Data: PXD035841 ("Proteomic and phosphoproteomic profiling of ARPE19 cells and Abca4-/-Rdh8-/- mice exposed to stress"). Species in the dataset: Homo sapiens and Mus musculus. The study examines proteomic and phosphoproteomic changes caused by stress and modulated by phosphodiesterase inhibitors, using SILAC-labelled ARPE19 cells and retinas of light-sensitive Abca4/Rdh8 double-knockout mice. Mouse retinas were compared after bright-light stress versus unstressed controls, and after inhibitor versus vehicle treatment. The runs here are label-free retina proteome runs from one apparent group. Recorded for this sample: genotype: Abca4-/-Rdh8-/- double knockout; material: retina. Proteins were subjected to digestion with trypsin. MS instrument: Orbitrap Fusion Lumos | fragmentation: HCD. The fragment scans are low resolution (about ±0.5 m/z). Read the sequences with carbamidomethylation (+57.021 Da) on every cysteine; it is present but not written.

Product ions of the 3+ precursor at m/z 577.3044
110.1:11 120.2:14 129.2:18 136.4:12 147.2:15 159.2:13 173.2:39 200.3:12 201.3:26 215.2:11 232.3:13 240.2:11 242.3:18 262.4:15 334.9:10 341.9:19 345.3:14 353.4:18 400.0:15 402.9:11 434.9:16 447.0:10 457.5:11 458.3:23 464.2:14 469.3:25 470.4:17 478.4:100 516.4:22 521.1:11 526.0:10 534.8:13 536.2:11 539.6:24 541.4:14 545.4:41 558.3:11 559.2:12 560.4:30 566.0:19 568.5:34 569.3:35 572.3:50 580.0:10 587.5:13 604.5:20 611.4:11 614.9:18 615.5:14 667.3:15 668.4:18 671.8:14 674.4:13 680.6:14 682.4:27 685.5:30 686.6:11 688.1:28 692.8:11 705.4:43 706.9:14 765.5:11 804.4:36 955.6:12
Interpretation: EKDLAQLQVQSDLDK, probability 0.98
Modified residues: none | Bond coverage: 7 of 14 | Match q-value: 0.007 | Measured neutral mass: 1728.891 Da | Order not shown by the fragments: E1-A5, Q10-L13
Labelled peaks:
110.1 11 ?
120.2 14 ?
129.2 18 ?
136.4 12 ?
147.2 15 y1
159.2 13 ?
173.2 39 ?
200.3 12 ?
201.3 26 ?
215.2 11 ?
232.3 13 ?
240.2 11 b2-18
242.3 18 ?
262.4 15 y2
334.9 10 ?
341.9 19 ?
345.3 14 a3
353.4 18 y6^2+
400.0 15 b7^2+
402.9 11 y7^2+
434.9 16 ?
447.0 10 ?
457.5 11 ?
458.3 23 ?
464.2 14 b8^2+
469.3 25 b4-17
470.4 17 ?
478.4 100 ?
516.4 22 ?
521.1 11 ?
526.0 10 ?
534.8 13 ?
536.2 11 ?
539.6 24 ?
541.4 14 ?
545.4 41 ?
558.3 11 ?
559.2 12 ?
560.4 30 ?
566.0 19 ?
568.5 34 b10-18^2+
569.3 35 ?
572.3 50 ?
580.0 10 ?
587.5 13 y10^2+
604.5 20 ?
611.4 11 ?
614.9 18 ?
615.5 14 ?
667.3 15 b6-18
668.4 18 b6-17
671.8 14 ?
674.4 13 ?
680.6 14 ?
682.4 27 ?
685.5 30 b6
686.6 11 b6 13C
688.1 28 ?
692.8 11 ?
705.4 43 y6
706.9 14 ?
765.5 11 ?
804.4 36 y7
955.6 12 ?